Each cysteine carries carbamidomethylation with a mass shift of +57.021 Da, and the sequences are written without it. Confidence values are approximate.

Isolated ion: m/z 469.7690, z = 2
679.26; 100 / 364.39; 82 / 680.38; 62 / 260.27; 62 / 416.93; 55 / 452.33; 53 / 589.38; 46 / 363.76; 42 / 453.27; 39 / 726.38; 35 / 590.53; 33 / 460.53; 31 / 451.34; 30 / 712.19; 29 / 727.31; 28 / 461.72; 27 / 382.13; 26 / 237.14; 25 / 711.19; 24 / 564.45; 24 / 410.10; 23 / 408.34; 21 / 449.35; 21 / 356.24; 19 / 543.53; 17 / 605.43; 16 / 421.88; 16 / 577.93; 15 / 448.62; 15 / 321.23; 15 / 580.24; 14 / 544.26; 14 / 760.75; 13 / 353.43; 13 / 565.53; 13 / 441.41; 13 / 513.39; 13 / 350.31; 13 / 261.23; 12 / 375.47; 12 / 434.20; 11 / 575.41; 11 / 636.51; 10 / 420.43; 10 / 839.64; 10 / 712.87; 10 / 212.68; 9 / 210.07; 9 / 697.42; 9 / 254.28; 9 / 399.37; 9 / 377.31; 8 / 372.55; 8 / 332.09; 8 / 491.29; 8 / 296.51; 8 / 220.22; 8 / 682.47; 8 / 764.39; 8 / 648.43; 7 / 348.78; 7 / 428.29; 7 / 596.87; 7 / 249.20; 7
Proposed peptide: VLHVDDLK (99%)
Mods: none
Chemical formula: C42H71N11O13
Theoretical neutral mass: 937.5233 Da
Mass error: +0.2 ppm
Bond coverage: 6 of 7
Observed mass: 937.523 Da
Order not shown by the fragments: L7-K8
Identified fragments: 260.27: y2, 589.38: y5, 726.38: y6, 363.76: y6(2+), 839.64: y7, 420.43: y7(2+), 350.31: b3, 449.35: b4, 564.45: b5, 679.26: b6, 764.39: a7, 460.53: precursor-H2O(2+)

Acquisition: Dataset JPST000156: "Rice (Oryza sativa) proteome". Taxonomy: Oryza sativa. Proteolysis was carried out with trypsin. The instrument was LTQ Orbitrap. The fragment scans are low resolution (about ±0.5 m/z).